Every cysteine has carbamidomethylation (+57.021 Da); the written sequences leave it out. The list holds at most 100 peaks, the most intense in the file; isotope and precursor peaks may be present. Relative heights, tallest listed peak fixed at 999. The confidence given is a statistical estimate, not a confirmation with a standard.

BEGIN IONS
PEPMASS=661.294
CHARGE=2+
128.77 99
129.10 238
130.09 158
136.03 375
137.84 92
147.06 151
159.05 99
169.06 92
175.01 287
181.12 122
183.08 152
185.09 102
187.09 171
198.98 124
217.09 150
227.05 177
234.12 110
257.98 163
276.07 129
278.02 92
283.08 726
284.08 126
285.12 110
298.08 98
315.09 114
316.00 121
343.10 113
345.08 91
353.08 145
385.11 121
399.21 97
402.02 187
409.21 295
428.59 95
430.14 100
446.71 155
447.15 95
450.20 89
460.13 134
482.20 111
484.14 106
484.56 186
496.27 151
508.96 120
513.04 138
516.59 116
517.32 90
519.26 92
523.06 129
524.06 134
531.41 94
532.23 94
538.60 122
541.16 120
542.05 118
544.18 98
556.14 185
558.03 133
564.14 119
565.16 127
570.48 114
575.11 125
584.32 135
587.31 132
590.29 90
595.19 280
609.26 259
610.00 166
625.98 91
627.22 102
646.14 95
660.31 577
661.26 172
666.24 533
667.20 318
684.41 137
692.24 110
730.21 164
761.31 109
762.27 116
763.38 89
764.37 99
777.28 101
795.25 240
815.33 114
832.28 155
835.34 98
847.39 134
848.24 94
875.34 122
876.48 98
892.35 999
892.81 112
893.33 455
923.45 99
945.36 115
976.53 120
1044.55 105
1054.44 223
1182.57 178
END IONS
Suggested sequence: [Gln->pyro-Glu]-QGNFPEAADAYR 99%
PTMs: cyclisation to pyroglutamate on the N-terminus | Chemical formula: C58H80N16O20 | Intensity explained: 26% | Bonds covered: 9 of 11 | Protein match: TPR repeat (Tery_1499, Q115N9) | Location: 22-33 | Observed mass: 1320.573 Da | Order taken from the database: Q1-G2, A10-Y11
Annotated peaks: Y immonium 136.03; b2 169.06; y1 175.01; b3 283.08; y3 409.21; b4 430.14; y4 524.06; y5 595.19; y6 666.24; y7-H2O 777.28; y7 795.25; y8-NH3 875.34; y8 892.35

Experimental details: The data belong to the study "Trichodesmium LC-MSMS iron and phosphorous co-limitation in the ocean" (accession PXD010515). This one is from Trichodesmium erythraeum IMS101. Sample conditions: strain: IMS101. Protease for the digest: trypsin. Mass spectrometer used: Orbitrap Fusion. Fragment m/z values are accurate only to about 0.5.